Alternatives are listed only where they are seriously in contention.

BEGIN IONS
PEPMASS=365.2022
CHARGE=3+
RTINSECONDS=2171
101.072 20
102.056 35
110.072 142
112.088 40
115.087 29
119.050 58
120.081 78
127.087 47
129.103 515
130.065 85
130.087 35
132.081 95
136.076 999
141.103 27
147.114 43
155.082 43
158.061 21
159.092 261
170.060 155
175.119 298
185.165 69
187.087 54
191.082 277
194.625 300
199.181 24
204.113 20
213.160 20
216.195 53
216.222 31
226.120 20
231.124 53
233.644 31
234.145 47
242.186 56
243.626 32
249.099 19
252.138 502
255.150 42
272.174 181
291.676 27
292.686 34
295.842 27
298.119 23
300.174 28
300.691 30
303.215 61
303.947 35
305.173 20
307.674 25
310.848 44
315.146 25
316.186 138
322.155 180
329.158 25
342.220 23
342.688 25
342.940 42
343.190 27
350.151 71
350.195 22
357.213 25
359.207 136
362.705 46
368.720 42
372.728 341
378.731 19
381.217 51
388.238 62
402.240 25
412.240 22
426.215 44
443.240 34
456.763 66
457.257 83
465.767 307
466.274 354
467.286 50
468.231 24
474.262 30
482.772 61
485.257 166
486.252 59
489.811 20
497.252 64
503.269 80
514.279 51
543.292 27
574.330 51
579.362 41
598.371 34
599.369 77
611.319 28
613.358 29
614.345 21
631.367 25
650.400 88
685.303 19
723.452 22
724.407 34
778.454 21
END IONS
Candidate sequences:
* YWLKN[+0.9840]GRR (very high, 99%)
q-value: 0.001
Explained peaks:
y1: 175.119
y3: 388.238
y3(2+): 194.625
y4: 503.269
y4(2+): 252.138
y5: 631.367
y5(2+): 316.186
y6(2+): 372.728
y7(2+): 465.767
y7(3+): 310.848
b2: 350.151
y4-18: 485.257
y4-17(2+): 243.626
y5-17(2+): 307.674
y7-17(2+): 457.257
a2: 322.155
internal LK: 242.186
internal N[+0.9840]GR: 329.158
internal LKN[+0.9840]: 357.213
internal WLKN[+0.9840]: 543.292
immonium R-17: 112.088
immonium Y: 136.076
immonium W: 159.092

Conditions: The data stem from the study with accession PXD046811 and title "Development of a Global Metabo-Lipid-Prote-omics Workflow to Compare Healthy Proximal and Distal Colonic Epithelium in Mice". The sample originates from Mus musculus. The sample: genotype: wild type; health: healthy. The protein sample was treated with trypsin for digestion. Fragment spectra were generated by HCD and measured on Q Exactive HF-X.